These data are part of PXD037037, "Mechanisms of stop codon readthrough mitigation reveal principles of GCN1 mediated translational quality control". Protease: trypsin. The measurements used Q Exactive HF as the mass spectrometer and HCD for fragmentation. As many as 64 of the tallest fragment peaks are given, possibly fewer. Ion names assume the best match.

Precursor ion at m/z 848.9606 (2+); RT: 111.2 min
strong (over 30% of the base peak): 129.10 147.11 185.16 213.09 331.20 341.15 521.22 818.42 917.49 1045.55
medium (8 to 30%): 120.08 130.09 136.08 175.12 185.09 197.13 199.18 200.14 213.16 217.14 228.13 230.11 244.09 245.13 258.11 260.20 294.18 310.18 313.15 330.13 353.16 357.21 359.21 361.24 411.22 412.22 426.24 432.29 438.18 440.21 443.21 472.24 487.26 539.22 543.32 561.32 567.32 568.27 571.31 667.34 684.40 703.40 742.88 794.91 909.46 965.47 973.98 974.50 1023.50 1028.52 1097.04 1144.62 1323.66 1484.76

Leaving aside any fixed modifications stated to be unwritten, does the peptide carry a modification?
None.

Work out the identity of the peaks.
341.15: int. PDQ, 1045.55: y10, 147.11: y1, 185.16: a2, 818.42: y8, 129.10: y1-H2O, 917.49: y9, 440.21: int. VPDQ, 1144.62: y11, 742.88: y14(2+), 130.09: y1-NH3, 1484.76: y14, 703.40: y7, 1028.52: y10-NH3, 568.27: int. PDQVQ, 213.16: b2, 543.32: y5-H2O, 667.34: int. PDQVQV, 260.20: y2, 361.24: y3, 258.11: int. DAA, 561.32: y5

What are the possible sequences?
1) IVPDQVQVDAAEATLK, very strong, 99%

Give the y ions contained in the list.
y1, y2, y3, y5, y7, y8, y9, y10, y11 and y14.